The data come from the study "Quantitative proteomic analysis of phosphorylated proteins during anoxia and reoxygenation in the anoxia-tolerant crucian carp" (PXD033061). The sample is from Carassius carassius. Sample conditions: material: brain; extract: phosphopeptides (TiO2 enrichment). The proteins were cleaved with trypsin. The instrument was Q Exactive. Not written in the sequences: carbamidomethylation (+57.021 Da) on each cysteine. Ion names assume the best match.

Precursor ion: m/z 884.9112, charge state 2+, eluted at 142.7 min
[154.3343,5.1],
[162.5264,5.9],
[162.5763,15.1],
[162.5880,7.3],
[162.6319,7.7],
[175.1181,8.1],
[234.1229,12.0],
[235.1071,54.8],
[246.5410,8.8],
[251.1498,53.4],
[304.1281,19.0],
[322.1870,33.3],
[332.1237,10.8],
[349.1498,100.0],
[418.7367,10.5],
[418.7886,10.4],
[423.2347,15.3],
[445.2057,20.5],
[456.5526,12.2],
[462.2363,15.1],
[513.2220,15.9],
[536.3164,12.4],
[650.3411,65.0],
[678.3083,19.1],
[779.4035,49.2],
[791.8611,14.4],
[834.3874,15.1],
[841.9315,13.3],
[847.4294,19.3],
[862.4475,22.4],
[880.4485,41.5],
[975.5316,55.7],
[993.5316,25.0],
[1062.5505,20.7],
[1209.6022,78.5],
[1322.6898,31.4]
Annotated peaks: 235.1071 -> y2-H3PO4+, 251.1498 -> b2+, 322.1870 -> b3+, 349.1498 -> y3-H3PO4+, 423.2347 -> b4+, 462.2363 -> y4-H3PO4+, 536.3164 -> b5+, 678.3083 -> y6-H3PO4+, 779.4035 -> b7+, 862.4475 -> b8-H2O+, 880.4485 -> b8+, 975.5316 -> b9-H2O+, 993.5316 -> b9+, 1062.5505 -> b10-H2O+, 1209.6022 -> b11+, 1322.6898 -> b12+
Leading candidate: IHATLDQTLSELNS[Phospho]F
Estimated confidence: 99%
Modifications: phosphorylation on S14
Molecular formula: C74H118N19O29P
Precursor error: -0.1 ppm
Backbone bonds with an ion: 9 of 14